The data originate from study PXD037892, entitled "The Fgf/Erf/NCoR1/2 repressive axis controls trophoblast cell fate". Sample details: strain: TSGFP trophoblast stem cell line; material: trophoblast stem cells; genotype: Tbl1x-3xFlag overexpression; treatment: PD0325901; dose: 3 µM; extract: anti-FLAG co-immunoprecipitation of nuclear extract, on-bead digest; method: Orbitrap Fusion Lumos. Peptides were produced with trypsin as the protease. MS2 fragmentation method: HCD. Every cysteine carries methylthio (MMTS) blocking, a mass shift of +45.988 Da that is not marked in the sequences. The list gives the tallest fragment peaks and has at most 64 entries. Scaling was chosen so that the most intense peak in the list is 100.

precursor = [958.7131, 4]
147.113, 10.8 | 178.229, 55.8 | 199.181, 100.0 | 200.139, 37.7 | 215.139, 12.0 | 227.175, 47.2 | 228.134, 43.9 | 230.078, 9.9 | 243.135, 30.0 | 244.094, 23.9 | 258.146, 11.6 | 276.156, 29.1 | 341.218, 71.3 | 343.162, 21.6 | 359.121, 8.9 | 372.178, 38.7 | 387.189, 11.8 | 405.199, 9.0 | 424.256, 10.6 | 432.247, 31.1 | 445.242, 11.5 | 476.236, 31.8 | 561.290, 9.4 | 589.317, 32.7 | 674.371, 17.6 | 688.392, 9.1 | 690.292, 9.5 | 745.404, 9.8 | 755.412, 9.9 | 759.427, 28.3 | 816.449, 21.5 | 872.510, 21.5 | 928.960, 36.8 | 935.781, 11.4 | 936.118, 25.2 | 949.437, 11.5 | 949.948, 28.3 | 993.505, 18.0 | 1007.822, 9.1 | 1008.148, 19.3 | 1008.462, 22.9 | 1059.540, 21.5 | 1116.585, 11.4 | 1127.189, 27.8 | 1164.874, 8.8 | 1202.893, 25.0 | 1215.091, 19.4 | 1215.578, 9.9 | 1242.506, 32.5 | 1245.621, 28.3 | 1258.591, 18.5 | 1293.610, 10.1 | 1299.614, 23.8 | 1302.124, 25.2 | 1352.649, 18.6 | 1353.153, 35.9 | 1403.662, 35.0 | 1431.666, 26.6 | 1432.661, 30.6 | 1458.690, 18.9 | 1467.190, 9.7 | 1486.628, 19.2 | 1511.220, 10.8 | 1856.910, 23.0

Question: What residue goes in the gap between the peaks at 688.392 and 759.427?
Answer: The separation is 71.035, consistent with alanine (A) at residue mass 71.037.

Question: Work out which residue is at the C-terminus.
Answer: That is lysine (K).

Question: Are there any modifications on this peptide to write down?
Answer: Nope.

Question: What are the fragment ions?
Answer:
y1+ 147.113
y2+ 276.156
y3+ 405.199
y4+ 476.236
y5+ 589.317
y6+ 688.392
y7+ 759.427
y8+ 872.510
y10+ 1116.585
y11+ 1245.621
y16+ 1856.910
y16++ 928.960
y21++ 1215.091
y22++ 1258.591
y23++ 1302.124
y24++ 1352.649
y25+++ 935.781
y26++ 1467.190
b2+ 227.175
b3+ 341.218
b13+ 1403.662
y2-H2O+ 258.146
y3-H2O+ 387.189
y23-NH3++ 1293.610
y26-NH3++ 1458.690
b12-NH3+ 1299.614
a2+ 199.181
int. IN-CO 200.139
int. IN 228.134
int. DN 230.078
int. NE 244.094
int. NLD 343.162
int. DNE 359.121
y25+++ isotope 936.118
y24++ isotope 1353.153

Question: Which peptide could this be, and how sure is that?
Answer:
#1 IINLDNESQTTSSSNNEKPEQEKEEDIAVLAEEK | firm

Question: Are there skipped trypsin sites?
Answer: 1, namely after K23.

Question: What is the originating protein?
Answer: WD repeat-containing protein 48 (Wdr48, Q8BH57), residues 604 to 637.